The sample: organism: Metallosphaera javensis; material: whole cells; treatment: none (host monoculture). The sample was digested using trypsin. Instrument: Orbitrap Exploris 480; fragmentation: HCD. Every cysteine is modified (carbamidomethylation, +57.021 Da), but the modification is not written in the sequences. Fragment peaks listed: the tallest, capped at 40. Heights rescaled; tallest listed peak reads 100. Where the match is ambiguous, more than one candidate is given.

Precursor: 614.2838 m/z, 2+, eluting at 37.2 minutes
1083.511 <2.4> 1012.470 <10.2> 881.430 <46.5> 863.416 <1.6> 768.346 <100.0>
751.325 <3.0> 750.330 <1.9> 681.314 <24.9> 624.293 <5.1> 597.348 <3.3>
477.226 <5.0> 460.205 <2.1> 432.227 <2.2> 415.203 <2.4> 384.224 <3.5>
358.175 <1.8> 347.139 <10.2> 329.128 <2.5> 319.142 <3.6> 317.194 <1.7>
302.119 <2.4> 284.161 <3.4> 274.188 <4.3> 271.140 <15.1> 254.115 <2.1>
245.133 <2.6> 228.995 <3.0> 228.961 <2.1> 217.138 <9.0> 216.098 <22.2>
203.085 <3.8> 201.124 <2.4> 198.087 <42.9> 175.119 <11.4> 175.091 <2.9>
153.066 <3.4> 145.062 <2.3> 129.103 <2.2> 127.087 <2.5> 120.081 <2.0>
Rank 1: GSAMISGFCAAR (confidence 0.99)
Error: -0.5 ppm
Share of listed intensity explained: 85%
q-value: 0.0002
Precursor neutral mass: 1226.553 Da
Fragment ions:
1083.511 <2.4>(y10) 1012.470 <10.2>(y9) 881.430 <46.5>(y8) 863.416 <1.6>(y8-18) 768.346 <100.0>(y7)
751.325 <3.0>(y7-17) 750.330 <1.9>(y7-18) 681.314 <24.9>(y6) 624.293 <5.1>(y5) 597.348 <3.3>(?)
477.226 <5.0>(y4) 460.205 <2.1>(?) 432.227 <2.2>(?) 415.203 <2.4>(?) 384.224 <3.5>(?)
358.175 <1.8>(?) 347.139 <10.2>(b4) 329.128 <2.5>(b4-18) 319.142 <3.6>(a4) 317.194 <1.7>(y3)
302.119 <2.4>(?) 284.161 <3.4>(?) 274.188 <4.3>(?) 271.140 <15.1>(?) 254.115 <2.1>(?)
245.133 <2.6>(int. MI) 228.995 <3.0>(?) 228.961 <2.1>(?) 217.138 <9.0>(int. MI-28) 216.098 <22.2>(b3)
203.085 <3.8>(int. AM) 201.124 <2.4>(int. IS) 198.087 <42.9>(b3-18) 175.119 <11.4>(y1) 175.091 <2.9>(int. AM-28)
153.066 <3.4>(?) 145.062 <2.3>(b2) 129.103 <2.2>(?) 127.087 <2.5>(?) 120.081 <2.0>(imm. F)